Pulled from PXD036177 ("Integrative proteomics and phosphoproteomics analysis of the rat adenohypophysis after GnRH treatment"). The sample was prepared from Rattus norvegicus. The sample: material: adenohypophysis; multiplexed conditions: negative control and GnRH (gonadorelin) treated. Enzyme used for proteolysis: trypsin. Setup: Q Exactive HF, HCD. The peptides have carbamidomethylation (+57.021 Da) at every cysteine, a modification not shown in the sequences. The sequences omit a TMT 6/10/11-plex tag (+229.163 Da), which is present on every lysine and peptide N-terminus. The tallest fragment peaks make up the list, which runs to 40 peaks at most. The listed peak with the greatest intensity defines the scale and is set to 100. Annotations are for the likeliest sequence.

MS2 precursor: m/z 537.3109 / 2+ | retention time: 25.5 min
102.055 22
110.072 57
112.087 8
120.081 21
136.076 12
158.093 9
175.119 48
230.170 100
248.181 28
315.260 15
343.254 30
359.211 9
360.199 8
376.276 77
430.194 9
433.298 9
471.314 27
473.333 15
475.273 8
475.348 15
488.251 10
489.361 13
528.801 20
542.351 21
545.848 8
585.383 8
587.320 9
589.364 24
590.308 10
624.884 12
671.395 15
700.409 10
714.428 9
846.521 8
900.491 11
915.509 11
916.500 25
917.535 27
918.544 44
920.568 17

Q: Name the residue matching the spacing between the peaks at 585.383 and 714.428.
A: Observed 129.045, residue mass 129.043, matched to glutamate (E).

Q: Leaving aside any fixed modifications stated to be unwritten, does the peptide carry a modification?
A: Modifications to report: none.

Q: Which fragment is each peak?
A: y1+ +R (175.119), y3+ +AN (360.199), b1+ +L (343.254), b3+ +LE (585.383), b4+ +E (714.428), y1-NH3+ (158.093), a1+ (315.260), precursor-NH3++ (528.801), imm. E (102.055), imm. R-NH3 (112.087), intact tag (230.170)

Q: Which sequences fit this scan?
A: LLEEANR
Estimated probability: 0.95

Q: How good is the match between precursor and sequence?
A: m/z calculated: 537.3113. Resulting error: -0.7 ppm.